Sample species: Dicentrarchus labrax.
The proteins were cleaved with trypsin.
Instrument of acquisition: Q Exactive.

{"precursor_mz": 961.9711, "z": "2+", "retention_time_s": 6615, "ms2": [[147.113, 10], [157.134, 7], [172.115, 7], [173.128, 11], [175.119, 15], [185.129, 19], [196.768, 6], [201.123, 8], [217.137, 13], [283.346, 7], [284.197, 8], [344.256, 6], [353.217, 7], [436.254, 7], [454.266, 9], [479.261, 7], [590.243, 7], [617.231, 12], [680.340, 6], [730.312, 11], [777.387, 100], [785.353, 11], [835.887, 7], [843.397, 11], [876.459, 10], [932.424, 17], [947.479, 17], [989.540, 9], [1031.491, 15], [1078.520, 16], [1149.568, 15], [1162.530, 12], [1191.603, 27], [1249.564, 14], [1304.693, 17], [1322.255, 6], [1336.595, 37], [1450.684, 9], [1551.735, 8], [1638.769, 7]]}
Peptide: MLEETGIC(+57.02)LVPGSGFGQK
Chance of being right: 0.90
Modifications: carbamidomethylation on C8 | Elemental formula: C83H135N21O27S2 | Mass error: -0.1 ppm | Explained intensity: 31% | Species: Dicentrarchus labrax | Order taken from the database: M1-I7, G12-G14, F15-Q17
Assigned peaks:
147.113 → y1
217.137 → a2
479.261 → y4
680.340 → y7
777.387 → y8
876.459 → y9
989.540 → y10
1149.568 → y11